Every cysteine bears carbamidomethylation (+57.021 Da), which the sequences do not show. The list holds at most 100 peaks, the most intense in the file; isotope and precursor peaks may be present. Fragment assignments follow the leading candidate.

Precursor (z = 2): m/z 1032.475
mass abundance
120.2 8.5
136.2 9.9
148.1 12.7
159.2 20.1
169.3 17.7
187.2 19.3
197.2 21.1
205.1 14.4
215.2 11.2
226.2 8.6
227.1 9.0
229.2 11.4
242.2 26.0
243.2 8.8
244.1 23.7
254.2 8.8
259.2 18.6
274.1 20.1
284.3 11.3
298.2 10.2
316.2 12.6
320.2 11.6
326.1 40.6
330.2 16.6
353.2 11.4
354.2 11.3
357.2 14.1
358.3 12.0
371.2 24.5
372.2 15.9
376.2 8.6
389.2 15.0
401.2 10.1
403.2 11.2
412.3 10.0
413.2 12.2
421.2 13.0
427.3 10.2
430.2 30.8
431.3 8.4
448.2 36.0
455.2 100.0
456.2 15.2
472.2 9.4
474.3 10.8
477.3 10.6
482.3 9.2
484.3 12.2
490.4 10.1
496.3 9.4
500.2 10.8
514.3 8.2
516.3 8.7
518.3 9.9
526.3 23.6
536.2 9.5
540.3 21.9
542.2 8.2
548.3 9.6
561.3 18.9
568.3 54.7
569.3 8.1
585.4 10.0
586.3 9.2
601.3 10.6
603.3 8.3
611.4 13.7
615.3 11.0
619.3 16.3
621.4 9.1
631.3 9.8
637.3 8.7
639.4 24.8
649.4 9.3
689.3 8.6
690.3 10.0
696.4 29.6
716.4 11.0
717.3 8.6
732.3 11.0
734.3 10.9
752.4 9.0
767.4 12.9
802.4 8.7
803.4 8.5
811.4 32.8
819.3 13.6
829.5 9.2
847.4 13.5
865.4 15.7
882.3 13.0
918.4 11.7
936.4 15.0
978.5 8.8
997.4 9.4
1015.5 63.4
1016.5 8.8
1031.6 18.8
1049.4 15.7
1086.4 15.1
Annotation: 120.2 (imm(F)) | 148.1 (y1) | 159.2 (imm(W)) | 205.1 (y2) | 229.2 (b2) | 298.2 (b3-H2O) | 316.2 (b3) | 320.2 (y3) | 430.2 (y4-H2O) | 431.3 (y4-H2O 13C) | 448.2 (y4) | 474.3 (a4) | 484.3 (b4-H2O) | 561.3 (y5) | 621.4 (a5) | 631.3 (b5-H2O) | 649.4 (b5) | 690.3 (y6) | 819.3 (y7) | 847.4 (b7-H2O) | 865.4 (b7) | 918.4 (y8) | 978.5 (b8) | 1015.5 (y9) | 1016.5 (y9 13C) | 1049.4 (b9) | 1086.4 (y10)
Peptide call: LDSWFSELAPVEEIQDGE
Match confidence: 99%
Mods: none
Chemical formula: C92H134N20O34
Calculated mass: 2062.9371 Da
Intensity explained: 27%
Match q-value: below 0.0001

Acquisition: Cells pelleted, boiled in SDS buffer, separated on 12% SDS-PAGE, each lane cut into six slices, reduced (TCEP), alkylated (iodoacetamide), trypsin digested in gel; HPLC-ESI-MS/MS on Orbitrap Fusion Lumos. The sample: organism: Salmonella enterica serovar Typhimurium; material: cells; medium: M9CA medium with glucose. enzyme=trypsin. The data come from Orbitrap Fusion Lumos. Low-resolution MS/MS; allow 0.5 m/z on fragment masses.